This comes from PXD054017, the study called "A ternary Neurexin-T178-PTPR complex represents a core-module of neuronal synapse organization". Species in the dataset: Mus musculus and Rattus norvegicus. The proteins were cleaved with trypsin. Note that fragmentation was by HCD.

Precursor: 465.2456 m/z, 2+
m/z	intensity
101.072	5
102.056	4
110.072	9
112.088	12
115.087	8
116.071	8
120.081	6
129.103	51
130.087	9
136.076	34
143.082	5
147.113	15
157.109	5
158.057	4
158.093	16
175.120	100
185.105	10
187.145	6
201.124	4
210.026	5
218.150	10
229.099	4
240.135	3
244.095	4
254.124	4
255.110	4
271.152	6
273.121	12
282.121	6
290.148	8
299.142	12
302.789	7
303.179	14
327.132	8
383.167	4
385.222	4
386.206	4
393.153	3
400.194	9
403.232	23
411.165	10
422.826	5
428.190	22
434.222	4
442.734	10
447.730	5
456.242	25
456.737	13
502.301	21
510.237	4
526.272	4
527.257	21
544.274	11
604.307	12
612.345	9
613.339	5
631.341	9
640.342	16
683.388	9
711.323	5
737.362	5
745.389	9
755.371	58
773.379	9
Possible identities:
1) [Formyl]-RNEVLDR (85%)
Formula: C37H64N14O14
Monoisotopic mass: 928.4726 Da
Precursor error: +4.3 ppm
Bonds covered: 6 of 6
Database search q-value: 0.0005
Explained peaks: imm(E) 102.056; imm(R-NH3) 112.088; a(1) 157.109; y(1)-NH3 158.093; y(1) 175.120; b(1) 185.105; NE internal 244.095; a(2) 271.152; y(2)-NH3 273.121; b(2)-NH3 282.121; y(2) 290.148; y(3)-H2O 385.222; y(3)-NH3 386.206; a(3) 400.194; y(3) 403.232; b(3)-NH3 411.165; b(3) 428.190; prec-H2O++ 456.242; prec-NH3++ 456.737; y(4) 502.301; b(4)-NH3 510.237; b(4) 527.257; a(5) 612.345; y(5)-H2O 613.339; y(5) 631.341; b(5) 640.342; b(6)-H2O 737.362; y(6) 745.389; b(6) 755.371